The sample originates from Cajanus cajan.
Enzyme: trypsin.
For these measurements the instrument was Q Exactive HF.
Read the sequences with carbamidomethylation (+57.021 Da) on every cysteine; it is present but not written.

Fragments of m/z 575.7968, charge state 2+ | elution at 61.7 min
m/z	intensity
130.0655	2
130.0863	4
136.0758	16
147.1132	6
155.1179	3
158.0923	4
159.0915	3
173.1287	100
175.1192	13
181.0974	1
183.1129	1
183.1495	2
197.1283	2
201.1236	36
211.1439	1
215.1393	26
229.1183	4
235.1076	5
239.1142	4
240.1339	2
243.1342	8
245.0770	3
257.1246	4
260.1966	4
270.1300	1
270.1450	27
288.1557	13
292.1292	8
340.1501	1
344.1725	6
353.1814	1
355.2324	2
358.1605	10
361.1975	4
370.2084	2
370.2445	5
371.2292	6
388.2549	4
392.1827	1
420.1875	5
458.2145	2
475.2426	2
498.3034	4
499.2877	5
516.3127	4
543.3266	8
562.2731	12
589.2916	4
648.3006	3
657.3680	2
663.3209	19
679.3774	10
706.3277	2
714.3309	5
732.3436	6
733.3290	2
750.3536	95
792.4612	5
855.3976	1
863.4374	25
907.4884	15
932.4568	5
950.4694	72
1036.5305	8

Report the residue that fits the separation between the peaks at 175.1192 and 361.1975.
Gap: 186.0783 | Match: tryptophan (W) | Residue mass: 186.0793

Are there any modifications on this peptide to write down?
No modification to report.

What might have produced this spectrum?
SLSISTSNWR, probability 0.99

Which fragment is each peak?
175.1192: y1 +R; 361.1975: y2 +W; 475.2426: y3 +N; 562.2731: y4 +S; 663.3209: y5 +T; 750.3536: y6 +S; 863.4374: y7 +I; 950.4694: y8 +S; 201.1236: b2 +SL; 288.1557: b3 +S; 158.0923: y1-NH3; 344.1725: y2-NH3; 458.2145: y3-NH3; 732.3436: y6-H2O; 733.3290: y6-NH3; 932.4568: y8-H2O; 183.1129: b2-H2O; 270.1450: b3-H2O; 173.1287: a2; 159.0915: W immonium

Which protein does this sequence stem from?
Carbamoyl phosphate synthase small chain, chloroplastic (KK1_008593, A0A151TQT1), residues 130 to 139.

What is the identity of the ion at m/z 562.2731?
The ion y4 accounts for m/z 562.2731: the last 4 residues (SNWR), charge 1+.